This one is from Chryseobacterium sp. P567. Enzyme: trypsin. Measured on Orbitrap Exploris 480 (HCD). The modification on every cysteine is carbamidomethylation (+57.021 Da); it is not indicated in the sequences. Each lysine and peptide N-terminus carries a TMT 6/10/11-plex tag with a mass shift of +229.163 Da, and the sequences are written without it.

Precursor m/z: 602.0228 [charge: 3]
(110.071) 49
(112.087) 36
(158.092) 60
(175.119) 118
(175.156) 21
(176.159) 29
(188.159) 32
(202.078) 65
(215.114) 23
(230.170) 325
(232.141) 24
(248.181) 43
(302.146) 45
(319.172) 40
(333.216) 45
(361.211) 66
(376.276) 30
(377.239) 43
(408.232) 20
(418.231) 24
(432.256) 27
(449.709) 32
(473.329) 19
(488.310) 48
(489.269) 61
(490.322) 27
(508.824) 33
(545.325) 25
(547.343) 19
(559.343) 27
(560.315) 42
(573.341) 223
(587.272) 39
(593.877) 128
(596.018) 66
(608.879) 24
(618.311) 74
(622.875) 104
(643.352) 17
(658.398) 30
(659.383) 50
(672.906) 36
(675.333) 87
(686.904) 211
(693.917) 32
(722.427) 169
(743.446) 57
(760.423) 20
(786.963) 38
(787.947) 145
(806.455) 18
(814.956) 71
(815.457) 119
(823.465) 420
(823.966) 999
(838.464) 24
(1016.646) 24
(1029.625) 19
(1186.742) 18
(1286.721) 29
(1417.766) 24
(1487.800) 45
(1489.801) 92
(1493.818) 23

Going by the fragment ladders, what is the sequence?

The precursor has m/z 602.0228 and charge 3+, which gives a neutral mass of 1803.047 Da.

The y series is read from the C-terminus and starts from water plus a proton (19.018):
y1 175.119: +156.101 = R
y2 232.141: +57.022 = G
y3 319.172: +87.031 = S
y4 432.256: +113.084 = L/I
y5 560.315: +128.059 = Q
y6 659.383: +99.068 = V
y7 1016.646: +357.263 = K(+229.16)
y9 1186.742: +170.096 = a gap, perhaps A + V, or G + L/I
What remains between the final y ion and the whole peptide (MH+)? 617.31 = a gap, left open

b series | from N-terminus | start H+ (1.007):
b1 361.211: +360.204 = M with the terminal +229.16
b2 418.231: +57.020 = G
b3 489.269: +71.038 = A
b4 618.311: +129.042 = E
b5 675.333: +57.022 = G

b 675.333 plus y 1016.646 differs from the neutral mass plus two protons by 113.08 = L/I

The matched peptide reads MGAEGIKVQISGR and has a calculated mass of 1803.044 Da. Telling L from I takes more than these masses.

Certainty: firm, 99%
What each peak is:
y1 +R: 175.119
y2 +G: 232.141
y3 +S: 319.172
y4 +I: 432.256
y5 +Q: 560.315
y6 +V: 659.383
y7 +K: 1016.646
y7++: 508.824
y9 +GI: 1186.742
y9++: 593.877
y10++ +E: 658.398
y11++ +A: 693.917
y12++ +G: 722.427
b1 +M: 361.211
b2 +G: 418.231
b3 +A: 489.269
b4 +E: 618.311
b5 +G: 675.333
b7++ +IK: 573.341
b8++ +V: 622.875
b9++ +Q: 686.904
b10++ +I: 743.446
b11++ +S: 786.963
y1-NH3: 158.092
y2-NH3: 215.114
y3-NH3: 302.146
a1: 333.216
precursor-H2O+++: 596.018
imm R-NH3: 112.087
cleaved tag: 230.170